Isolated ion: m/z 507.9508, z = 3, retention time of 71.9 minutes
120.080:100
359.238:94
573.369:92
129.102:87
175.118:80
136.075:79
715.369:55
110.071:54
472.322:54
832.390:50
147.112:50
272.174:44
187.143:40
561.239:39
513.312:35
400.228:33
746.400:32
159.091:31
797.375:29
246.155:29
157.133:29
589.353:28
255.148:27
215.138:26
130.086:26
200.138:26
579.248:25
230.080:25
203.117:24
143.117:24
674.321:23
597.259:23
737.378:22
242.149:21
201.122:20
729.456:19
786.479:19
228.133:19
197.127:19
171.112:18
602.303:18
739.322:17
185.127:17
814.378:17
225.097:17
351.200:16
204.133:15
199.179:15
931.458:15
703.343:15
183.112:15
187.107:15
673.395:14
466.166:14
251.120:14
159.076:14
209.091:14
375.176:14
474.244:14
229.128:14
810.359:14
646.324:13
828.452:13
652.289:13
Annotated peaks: 110.071 [immonium H] | 175.118 [y1] | 209.091 [b2-H2O] | 229.128 [y2-NH3] | 246.155 [y2] | 359.238 [y3] | 472.322 [y4] | 561.239 [b5-H2O] | 573.369 [y5] | 579.248 [b5] | 674.321 [b6-H2O] | 729.456 [y7] | 832.390 [b8-H2O] | 931.458 [b9-H2O]
Match: EPNTHITGVTLLAR
How sure: confident, 99%
Runners-up: none
Theoretical neutral mass: 1520.8311 Da
Mass error: -0.3 ppm
Intensity explained: 31%
Cleavages seen: 7 of 13
Species: Sparus aurata
Neutral mass: 1520.831 Da
Residues the ladder does not order: E1-H5, I6-T7, G8-V9

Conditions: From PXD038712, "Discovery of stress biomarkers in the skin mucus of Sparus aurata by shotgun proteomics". The origin of the sample is Sparus aurata. Conditions of this sample: material: skin mucus; treatment: hypoxia. The sample was digested using trypsin. The instrument in this experiment was Q Exactive.